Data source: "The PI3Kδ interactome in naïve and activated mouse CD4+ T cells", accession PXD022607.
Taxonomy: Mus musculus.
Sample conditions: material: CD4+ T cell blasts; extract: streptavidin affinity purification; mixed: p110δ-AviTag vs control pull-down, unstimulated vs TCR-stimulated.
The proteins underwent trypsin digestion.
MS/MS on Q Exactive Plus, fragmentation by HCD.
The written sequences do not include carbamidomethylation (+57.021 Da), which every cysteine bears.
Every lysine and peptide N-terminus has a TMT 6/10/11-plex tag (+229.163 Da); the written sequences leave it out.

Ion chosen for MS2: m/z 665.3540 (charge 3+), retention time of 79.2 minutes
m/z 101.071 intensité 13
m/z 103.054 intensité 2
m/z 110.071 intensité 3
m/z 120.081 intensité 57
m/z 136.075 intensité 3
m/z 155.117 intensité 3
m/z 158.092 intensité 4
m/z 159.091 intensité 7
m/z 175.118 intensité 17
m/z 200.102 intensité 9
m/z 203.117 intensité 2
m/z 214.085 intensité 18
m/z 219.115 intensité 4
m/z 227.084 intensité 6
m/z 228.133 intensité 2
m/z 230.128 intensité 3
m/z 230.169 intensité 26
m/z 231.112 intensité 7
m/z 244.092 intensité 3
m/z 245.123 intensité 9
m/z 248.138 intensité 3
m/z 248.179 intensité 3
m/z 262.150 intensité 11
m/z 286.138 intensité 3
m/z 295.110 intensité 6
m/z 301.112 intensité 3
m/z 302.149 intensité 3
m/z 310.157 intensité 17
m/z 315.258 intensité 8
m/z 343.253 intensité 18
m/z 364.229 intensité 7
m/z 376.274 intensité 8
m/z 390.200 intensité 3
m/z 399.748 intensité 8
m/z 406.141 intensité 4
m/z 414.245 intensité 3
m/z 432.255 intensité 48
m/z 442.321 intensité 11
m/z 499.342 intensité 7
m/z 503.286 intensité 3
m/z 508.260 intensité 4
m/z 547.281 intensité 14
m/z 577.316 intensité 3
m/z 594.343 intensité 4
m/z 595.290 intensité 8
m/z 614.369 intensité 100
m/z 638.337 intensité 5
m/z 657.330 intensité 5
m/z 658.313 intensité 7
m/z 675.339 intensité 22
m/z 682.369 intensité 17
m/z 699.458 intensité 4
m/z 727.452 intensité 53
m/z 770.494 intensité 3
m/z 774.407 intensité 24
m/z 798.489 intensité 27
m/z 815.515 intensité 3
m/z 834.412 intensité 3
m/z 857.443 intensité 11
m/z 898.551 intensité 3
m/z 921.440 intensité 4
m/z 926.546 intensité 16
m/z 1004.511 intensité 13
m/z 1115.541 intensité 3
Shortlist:
- IVGDLAQFM[Oxidation]VQN[Deamidated]GLSR - 99%
PTMs: oxidation on M9 and deamidation on N12 | Calculated mass: 1993.0506 Da | Mass error: -5.2 ppm | Matched intensity: 77% | Cleavages seen: 14 of 15 | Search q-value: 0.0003 | Precursor neutral mass: 1993.040 Da | Order taken from the database: G13-L14
Ion assignments:
ion	m/z
b4+	614.369
immonium F	120.081
b5+	727.452
y4+	432.255
b6+	798.489
whole tag	230.169
y7+	774.407
y6+	675.339
b1+	343.253
y1+	175.118
b7+	926.546
y5+	547.281
immonium Q	101.071
y9-CH4SO+	1004.511
b2+	442.321
y8-CH4SO+	857.443
y2+	262.150
y2-NH3+	245.123
int AQ	200.102
a1+	315.258
b3+	499.342
y6-NH3+	658.313
int FM[Oxidation]	295.110
y6-H2O+	657.330
y1-NH3+	158.092
a5+	699.458
y8+	921.440
a7+	898.551
a6+	770.494
y4-H2O+	414.245
int QN[Deamidated]	244.092
int QN[Deamidated]G	301.112
int GDL	286.138
int VQ	228.133